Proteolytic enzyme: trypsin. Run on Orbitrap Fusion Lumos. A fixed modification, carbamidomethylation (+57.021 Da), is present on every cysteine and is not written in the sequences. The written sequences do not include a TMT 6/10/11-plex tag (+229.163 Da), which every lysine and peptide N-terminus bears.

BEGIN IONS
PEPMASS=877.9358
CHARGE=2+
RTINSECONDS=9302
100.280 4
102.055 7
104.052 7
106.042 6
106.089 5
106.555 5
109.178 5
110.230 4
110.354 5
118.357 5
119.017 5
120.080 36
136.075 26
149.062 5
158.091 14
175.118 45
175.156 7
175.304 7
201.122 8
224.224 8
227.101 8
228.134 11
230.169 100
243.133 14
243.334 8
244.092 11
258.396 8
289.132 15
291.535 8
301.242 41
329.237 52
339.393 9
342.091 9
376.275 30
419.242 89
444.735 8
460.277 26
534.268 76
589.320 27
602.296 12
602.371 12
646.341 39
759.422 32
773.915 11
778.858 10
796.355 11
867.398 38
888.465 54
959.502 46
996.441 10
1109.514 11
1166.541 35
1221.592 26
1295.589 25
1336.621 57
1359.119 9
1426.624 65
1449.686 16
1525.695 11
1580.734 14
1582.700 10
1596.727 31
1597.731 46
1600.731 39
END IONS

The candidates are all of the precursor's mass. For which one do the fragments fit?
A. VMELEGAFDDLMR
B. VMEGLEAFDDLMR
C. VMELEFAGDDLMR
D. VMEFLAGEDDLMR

Choose B, VMEGLEAFDDLMR.

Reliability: firm, 99%
Annotated peaks:
102.055 immonium E
104.052 immonium M
120.080 immonium F
158.091 y1-NH3+
175.118 y1+
230.169 cleaved tag
243.133 int. LE
289.132 y2-NH3+
301.242 a1+
329.237 b1+
419.242 y3+
460.277 b2+
534.268 y4+
589.320 b3+
646.341 b4+
759.422 b5+
796.355 y6+
867.398 y7+
888.465 b6+
959.502 b7+
996.441 y8+
1109.514 y9+
1166.541 y10+
1221.592 b9+
1295.589 y11+
1336.621 b10+
1426.624 y12+
1580.734 b12+